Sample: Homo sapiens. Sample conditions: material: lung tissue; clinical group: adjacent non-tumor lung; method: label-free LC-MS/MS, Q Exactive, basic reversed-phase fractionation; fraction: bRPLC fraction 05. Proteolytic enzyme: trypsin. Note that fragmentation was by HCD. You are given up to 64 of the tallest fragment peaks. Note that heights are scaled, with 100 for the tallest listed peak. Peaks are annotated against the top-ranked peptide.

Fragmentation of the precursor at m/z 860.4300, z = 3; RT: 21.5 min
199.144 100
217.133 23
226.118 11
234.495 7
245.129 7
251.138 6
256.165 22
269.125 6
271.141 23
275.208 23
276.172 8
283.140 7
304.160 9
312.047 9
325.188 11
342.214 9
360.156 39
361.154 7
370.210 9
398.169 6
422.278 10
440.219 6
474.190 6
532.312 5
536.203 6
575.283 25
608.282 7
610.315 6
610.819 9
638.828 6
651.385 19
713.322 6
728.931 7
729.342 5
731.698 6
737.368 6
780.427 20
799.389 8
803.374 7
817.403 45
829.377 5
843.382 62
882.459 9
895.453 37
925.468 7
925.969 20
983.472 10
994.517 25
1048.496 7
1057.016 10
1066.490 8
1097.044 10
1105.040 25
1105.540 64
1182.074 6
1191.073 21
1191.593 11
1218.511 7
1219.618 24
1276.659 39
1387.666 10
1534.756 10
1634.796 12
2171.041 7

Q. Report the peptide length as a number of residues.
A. 23 amino acid residues.

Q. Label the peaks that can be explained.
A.
y2 +KK 275.208
y3 +F 422.278
y5 +TQ 651.385
y6 +E 780.427
y7 +D 895.453
y8 +V 994.517
y10 +PQ 1219.618
y10^2 610.315
y11 +G 1276.659
y11^2 638.828
y13 +EQ(+0.98) 1534.756
y15^2 +KT 882.459
y16^2 +S 925.969
y17^2 +D 983.472
y18^2 +F 1057.016
y19^2 +P 1105.540
y21^2 +GN 1191.073
b2 +VV 199.144
b3 +G 256.165
b4 +N 370.210
b14^2 729.342
y12-18 1387.666
y18-17^2 1048.496
y21-18^2 1182.074
a4 342.214
internal-PF-28 217.133
internal-PQ 226.118
internal-PF 245.129
internal-GNP 269.125
internal-VGN 271.141
internal-FK 276.172
internal-GPQ 283.140
internal-PQV 325.188
internal-PFD 360.156
internal-PFDSK 575.283
y10^2 isotope 610.819

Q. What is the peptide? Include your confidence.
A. VVGNPFDSKTEQ(+0.98)GPQVDETQFKK [near certain]

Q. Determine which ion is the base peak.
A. m/z 199.144 represents b2, namely the first 2 residues (VV), charge 1+.

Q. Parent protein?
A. Aldehyde dehydrogenase, mitochondrial (ALDH2, P05091), residues 347 to 369.

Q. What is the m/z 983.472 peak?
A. That peak, m/z 983.472, is y17^2: the last 17 residues (DSKTEQGPQVDETQFKK), charge 2+.

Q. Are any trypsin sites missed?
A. Number missed: 2, directly after K9 and K22.